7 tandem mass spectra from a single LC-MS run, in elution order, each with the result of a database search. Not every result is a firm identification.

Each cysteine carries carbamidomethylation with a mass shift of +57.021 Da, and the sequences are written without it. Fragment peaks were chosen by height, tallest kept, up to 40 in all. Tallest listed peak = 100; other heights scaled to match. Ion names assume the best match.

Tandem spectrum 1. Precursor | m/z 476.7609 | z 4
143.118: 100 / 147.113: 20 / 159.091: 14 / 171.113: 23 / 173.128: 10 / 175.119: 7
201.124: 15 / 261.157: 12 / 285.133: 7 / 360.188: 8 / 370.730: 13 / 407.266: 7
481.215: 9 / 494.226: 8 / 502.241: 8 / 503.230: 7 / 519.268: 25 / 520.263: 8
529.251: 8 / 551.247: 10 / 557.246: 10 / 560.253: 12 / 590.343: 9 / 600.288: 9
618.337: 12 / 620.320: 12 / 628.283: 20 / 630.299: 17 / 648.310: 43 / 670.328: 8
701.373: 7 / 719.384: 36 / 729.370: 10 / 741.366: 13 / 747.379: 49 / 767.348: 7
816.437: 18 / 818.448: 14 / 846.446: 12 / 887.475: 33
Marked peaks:
m/z 147.113: y1
m/z 407.266: y3
m/z 816.437: y7
m/z 887.475: y8
m/z 171.113: b2
m/z 143.118: a2
m/z 519.268: internal-FRSQ
Rank 1: AVEFRSQVVAGTNHFIK at M+1 (prob. 0.80)
Observed mass: 1903.014 Da (M+1 peak)

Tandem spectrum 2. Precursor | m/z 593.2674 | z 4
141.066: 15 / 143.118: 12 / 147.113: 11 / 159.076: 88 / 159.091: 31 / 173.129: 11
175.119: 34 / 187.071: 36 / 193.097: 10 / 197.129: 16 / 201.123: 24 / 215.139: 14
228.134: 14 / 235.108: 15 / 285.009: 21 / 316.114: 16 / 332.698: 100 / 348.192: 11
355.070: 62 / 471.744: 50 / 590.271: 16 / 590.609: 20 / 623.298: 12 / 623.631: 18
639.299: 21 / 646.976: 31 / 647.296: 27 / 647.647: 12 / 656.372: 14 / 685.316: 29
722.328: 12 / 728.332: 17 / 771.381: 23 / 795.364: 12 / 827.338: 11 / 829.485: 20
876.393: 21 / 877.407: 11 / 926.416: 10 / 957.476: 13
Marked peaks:
m/z 175.119: y1
m/z 332.698: y5^2
m/z 471.744: y7^2
m/z 639.299: y10^2
m/z 590.271: y14^3
m/z 623.298: y15^3
m/z 646.976: y16^3
m/z 685.316: y17^3
m/z 728.332: y18^3
m/z 187.071: b2
m/z 316.114: b3
m/z 876.393: y14-NH3^2
m/z 159.076: a2
m/z 590.609: y14^3 M+1
m/z 623.631: y15^3 M+1
Rank 1: DAEDAVYGRDGYDYDGYRLR at M+1 (prob. 0.90)
Mods: none; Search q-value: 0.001; Observed mass: 2369.040 Da (M+1 peak); Stretches of unproven order: D1-A2, Y7-D10, G11-D13, Y14-D15, G16-L19

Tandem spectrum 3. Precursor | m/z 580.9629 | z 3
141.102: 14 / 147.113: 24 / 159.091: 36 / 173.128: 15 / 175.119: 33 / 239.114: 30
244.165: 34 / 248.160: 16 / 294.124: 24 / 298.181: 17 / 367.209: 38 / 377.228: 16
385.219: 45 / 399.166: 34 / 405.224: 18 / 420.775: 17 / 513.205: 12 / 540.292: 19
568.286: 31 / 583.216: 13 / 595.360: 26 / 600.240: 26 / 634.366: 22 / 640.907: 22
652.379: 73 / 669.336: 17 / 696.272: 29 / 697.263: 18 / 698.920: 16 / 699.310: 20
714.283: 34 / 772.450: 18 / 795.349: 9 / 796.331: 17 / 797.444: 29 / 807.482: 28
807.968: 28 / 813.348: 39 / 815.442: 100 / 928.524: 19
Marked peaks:
m/z 147.113: y1
m/z 248.160: y2
m/z 385.219: y3
m/z 595.360: y5
m/z 298.181: y5^2
m/z 652.379: y6
m/z 815.442: y7
m/z 928.524: y8
m/z 513.205: b4
m/z 600.240: b5
m/z 714.283: b6
m/z 813.348: b7
m/z 367.209: y3-H2O
m/z 634.366: y6-H2O
m/z 583.216: b5-NH3
m/z 696.272: b6-H2O
m/z 697.263: b6-NH3
m/z 795.349: b7-H2O
m/z 796.331: b7-NH3
m/z 239.114: internal-HT
m/z 399.166: internal-PWD
m/z 405.224: internal-GPLH
m/z 699.310: internal-PWDSNV
m/z 159.091: W immonium
Rank 1: NPWDSNVLYGPLHTK (prob. 0.95)
Mods: none; Error: +2.2 ppm; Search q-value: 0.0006; Observed mass: 1739.867 Da; Specificity: one end was not made by the enzyme; Stretches of unproven order: N1-D4, P11-L12

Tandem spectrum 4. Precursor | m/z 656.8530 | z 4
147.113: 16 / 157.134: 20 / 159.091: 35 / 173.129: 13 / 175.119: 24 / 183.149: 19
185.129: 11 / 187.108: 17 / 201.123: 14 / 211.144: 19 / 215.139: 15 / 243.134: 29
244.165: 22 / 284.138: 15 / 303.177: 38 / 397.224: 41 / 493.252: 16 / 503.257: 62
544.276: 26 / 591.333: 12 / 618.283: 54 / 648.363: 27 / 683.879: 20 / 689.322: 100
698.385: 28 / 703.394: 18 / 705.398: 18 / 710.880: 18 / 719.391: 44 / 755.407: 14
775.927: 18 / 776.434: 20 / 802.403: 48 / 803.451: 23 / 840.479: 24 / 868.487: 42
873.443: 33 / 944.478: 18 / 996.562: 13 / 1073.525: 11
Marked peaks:
m/z 175.119: y1
m/z 303.177: y2
m/z 503.257: y4
m/z 618.283: y5
m/z 689.322: y6
m/z 802.403: y7
m/z 873.443: y8
m/z 944.478: y9
m/z 1073.525: y10
m/z 698.385: b6
m/z 755.407: b7
m/z 868.487: b8
m/z 591.333: b11^2
m/z 648.363: b12^2
m/z 683.879: b13^2
m/z 719.391: b14^2
m/z 775.927: b15^2
m/z 710.880: b14-NH3^2
m/z 157.134: internal-AL-CO
m/z 185.129: internal-AL
m/z 215.139: internal-EI-CO
m/z 243.134: internal-EI
m/z 776.434: b15^2 M+1
Rank 1: LRAEIDGLKGQNAALEAAIADAEQR at M+1 (prob. 0.98)
Mods: none; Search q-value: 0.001; Observed mass: 2623.383 Da (M+1 peak); Stretches of unproven order: L1-D6, K9-Q11, A22-E23

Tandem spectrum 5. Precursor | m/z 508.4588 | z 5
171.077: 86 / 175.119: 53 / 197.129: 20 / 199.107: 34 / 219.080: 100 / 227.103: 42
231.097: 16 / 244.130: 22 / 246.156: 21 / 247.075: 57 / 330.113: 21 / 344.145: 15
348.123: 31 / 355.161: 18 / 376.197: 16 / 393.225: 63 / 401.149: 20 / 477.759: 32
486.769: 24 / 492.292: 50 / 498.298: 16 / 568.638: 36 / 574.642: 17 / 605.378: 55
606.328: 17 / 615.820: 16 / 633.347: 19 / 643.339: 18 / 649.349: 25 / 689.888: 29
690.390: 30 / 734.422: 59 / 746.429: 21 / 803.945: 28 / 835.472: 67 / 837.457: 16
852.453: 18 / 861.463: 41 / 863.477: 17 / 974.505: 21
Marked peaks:
m/z 175.119: y1
m/z 246.156: y2
m/z 393.225: y3
m/z 492.292: y4
m/z 605.378: y5
m/z 734.422: y6
m/z 835.472: y7
m/z 486.769: y8^2
m/z 633.347: y10^2
m/z 689.888: y11^2
m/z 746.429: y12^2
m/z 803.945: y13^2
m/z 861.463: y14^2
m/z 574.642: y14^3
m/z 247.075: b2
m/z 348.123: b3
m/z 376.197: y3-NH3
m/z 477.759: y8-H2O^2
m/z 852.453: y14-H2O^2
m/z 330.113: b3-H2O
m/z 219.080: a2
m/z 199.107: internal-TP
m/z 227.103: internal-PE
m/z 231.097: internal-TE
m/z 344.145: internal-LDD
m/z 355.161: internal-PEQ
m/z 690.390: y11^2 M+1
Rank 1: DMTPEQLDDILRHHTEIVFAR at M+2 (prob. 0.99)
Mods: none; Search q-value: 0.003; Observed mass: 2537.258 Da (M+2 peak); Stretches of unproven order: D1-M2, P4-L7, R12-H13

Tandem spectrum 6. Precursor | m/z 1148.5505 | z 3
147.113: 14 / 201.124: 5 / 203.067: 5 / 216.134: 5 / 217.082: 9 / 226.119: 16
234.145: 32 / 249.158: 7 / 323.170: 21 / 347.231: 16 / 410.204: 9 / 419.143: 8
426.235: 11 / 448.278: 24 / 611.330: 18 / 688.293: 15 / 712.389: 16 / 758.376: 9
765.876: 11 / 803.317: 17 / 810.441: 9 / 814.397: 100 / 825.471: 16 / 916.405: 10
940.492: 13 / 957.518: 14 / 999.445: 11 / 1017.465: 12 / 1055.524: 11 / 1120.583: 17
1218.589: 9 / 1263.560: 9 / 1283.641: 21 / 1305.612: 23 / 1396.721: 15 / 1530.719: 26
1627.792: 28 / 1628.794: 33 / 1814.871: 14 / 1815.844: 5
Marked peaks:
m/z 147.113: y1
m/z 234.145: y2
m/z 347.231: y3
m/z 448.278: y4
m/z 611.330: y5
m/z 712.389: y6
m/z 825.471: y7
m/z 940.492: y8
m/z 1055.524: y9
m/z 1218.589: y10
m/z 1305.612: y11
m/z 1530.719: y13
m/z 765.876: y13^2
m/z 1627.792: y14
m/z 814.397: y14^2
m/z 249.158: b5^2
m/z 810.441: b8
m/z 957.518: b9
m/z 1120.583: b10
m/z 1283.641: b11
m/z 1396.721: b12
m/z 1814.871: b16
m/z 216.134: y2-H2O
m/z 201.124: internal-SI
m/z 203.067: internal-SD
m/z 217.082: internal-DT
m/z 226.119: internal-PQ
m/z 323.170: internal-PPQ
m/z 410.204: internal-PPQS
m/z 419.143: internal-SDDT
m/z 426.235: internal-PSIQ
m/z 688.293: internal-PPQSYD
m/z 1628.794: y14 M+1
Rank 1: KAPSIQGQFYYISDDTPPQSYDDLTYTLSK at M+2 (prob. 0.99)
Mods: none; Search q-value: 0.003; Observed mass: 3442.630 Da (M+2 peak); Stretches of unproven order: K1-I5, Q6-Q8, S13-T16, P18-Q19

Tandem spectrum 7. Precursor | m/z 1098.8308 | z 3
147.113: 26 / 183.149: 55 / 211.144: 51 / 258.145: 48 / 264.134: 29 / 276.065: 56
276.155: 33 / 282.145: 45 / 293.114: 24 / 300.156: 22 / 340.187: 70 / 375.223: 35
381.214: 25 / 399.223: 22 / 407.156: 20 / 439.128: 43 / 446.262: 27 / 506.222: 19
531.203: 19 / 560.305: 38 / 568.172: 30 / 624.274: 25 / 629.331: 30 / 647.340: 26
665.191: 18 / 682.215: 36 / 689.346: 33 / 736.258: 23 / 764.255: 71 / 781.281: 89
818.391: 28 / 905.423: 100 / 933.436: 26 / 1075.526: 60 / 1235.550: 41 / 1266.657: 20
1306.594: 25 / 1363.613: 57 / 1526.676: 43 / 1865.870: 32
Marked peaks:
m/z 147.113: y1
m/z 276.155: y2
m/z 375.223: y3
m/z 446.262: y4
m/z 560.305: y5
m/z 689.346: y6
m/z 818.391: y7
m/z 905.423: y8
m/z 1075.526: y10
m/z 1235.550: y11
m/z 1306.594: y12
m/z 1363.613: y13
m/z 1526.676: y14
m/z 1865.870: y17
m/z 933.436: y17^2
m/z 276.065: b2
m/z 439.128: b3
m/z 568.172: b4
m/z 682.215: b5
m/z 781.281: b6
m/z 258.145: y2-H2O
m/z 665.191: b5-NH3
m/z 764.255: b6-NH3
m/z 183.149: internal-PL-CO
m/z 211.144: internal-PL
m/z 282.145: internal-PTT-H2O
m/z 293.114: internal-YE
m/z 300.156: internal-PTT
m/z 340.187: internal-PLE
m/z 399.223: internal-VPTT
m/z 407.156: internal-YEN
m/z 506.222: internal-YENV
m/z 647.340: internal-PTTVFT
Rank 1: CDYENVPTTVFTPLEYGACGLSEENAVEK at M+2 (prob. 0.99)
Mods: only the fixed ones; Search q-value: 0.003; Observed mass: 3293.471 Da (M+2 peak); Stretches of unproven order: C1-D2, P7-T12, P13-E15, G20-L21

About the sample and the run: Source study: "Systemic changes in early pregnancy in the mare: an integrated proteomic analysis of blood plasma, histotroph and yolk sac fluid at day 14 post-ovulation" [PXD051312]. The sample was obtained from Equus caballus. Proteolysis: trypsin. How were the ions fragmented? By HCD.